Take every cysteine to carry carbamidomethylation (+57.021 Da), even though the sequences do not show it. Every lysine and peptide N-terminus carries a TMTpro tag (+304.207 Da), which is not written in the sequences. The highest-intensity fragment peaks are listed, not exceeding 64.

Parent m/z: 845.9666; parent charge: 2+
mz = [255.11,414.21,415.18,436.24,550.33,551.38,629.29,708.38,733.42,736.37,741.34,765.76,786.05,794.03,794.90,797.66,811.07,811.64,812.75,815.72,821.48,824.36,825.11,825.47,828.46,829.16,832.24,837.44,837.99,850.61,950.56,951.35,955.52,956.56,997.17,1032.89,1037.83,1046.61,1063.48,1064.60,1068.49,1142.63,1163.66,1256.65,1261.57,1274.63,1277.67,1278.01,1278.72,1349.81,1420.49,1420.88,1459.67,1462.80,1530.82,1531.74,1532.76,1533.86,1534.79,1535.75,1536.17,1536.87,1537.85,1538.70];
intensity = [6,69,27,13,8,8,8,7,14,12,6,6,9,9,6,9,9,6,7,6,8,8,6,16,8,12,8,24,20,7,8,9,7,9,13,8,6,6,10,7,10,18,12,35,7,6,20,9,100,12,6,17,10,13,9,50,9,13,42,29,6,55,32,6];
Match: MNWLTIVDAAPR (99%)
Modifications: only the fixed ones
Matched intensity: 25%
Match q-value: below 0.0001
Protein: ABC-type dipeptide transport system, periplasmic component (KY5_2634, A0A291Q7R3)
Protein positions: 253-264
Neutral mass: 1689.919 Da
Order not shown by the fragments: L4-T5, V7-D8, A9-R12
Peak assignments: y2-17 255.11, y4 414.21, y4+i 415.18, b1 436.24, b2 550.33, a3 708.38, b3 736.37, y7 741.34, a4 821.48, y8-18 824.36, y8-17 825.47, b5 950.56, y9 955.52, b6-17 1046.61, b6 1063.48, b6+i 1064.60, b8 1277.67

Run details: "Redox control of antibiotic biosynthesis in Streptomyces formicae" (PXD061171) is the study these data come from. Sample organism: Streptomyces formicae. Enzymatic digestion was performed using trypsin. The peptide ions were fragmented by CID; the mass spectrometer was Orbitrap Eclipse. MS2 resolution: low (0.5 m/z tolerance).